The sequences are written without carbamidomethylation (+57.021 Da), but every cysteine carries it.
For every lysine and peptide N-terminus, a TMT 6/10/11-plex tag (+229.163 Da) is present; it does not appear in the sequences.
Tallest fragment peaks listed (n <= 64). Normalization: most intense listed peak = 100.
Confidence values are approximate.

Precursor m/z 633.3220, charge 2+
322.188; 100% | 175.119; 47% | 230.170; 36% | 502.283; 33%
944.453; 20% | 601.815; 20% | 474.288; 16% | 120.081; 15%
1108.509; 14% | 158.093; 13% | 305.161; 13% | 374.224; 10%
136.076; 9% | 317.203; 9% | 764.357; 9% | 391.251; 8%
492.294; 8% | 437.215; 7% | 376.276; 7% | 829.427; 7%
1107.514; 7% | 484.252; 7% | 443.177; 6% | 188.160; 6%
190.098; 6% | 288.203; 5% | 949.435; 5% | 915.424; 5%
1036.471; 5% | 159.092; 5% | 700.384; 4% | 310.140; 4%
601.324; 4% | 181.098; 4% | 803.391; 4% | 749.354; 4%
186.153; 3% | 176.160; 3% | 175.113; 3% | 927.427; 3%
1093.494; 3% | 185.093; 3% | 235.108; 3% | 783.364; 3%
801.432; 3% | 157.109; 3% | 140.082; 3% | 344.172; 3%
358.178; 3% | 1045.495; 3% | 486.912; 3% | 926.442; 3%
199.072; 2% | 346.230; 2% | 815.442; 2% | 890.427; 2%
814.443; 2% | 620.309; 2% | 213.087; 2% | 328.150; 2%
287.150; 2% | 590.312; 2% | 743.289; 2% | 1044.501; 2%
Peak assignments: 120.08 imm F, 157.11 y1-18, 158.09 y1-17, 175.12 y1, 230.17 tag ion, 305.16 y2-17, 310.14 PTE-18 internal, 317.20 b1, 322.19 y2, 328.15 PTE internal, 346.23 a2, 374.22 b2, 437.22 y3, 443.18 PTED internal, 474.29 a3, 502.28 b3, 700.38 b5, 764.36 y6, 801.43 a6, 829.43 b6, 926.44 b7-18, 927.43 b7-17, 944.45 b7, 949.44 y8
Top candidate: SGQPTEDFR
Probability: 0.99
Alternatives: n/a
Precursor mass error: +3.5 ppm | Matched intensity: 67% | Protein's organism: Mus musculus | Measured neutral mass: 1264.629 Da | Order not shown by the fragments: P4-T5

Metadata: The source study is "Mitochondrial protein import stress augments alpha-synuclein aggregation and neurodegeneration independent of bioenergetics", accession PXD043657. This one is from Mus musculus. Mouse model of Parkinson disease expressing A53T alpha-synuclein was compared with the same model carrying a mild mitochondrial protein import clogger (Ant1 mutant). Detergent-insoluble fractions of spinal cord were analysed by TMT proteomics to find co-aggregating mitochondrial proteins. Conditions of this sample: material: spinal cord, Triton X-100 insoluble fraction; extract: 0.5% Triton X-100 insoluble fraction. Protease used: trypsin. The measurements were made on Orbitrap Fusion Lumos.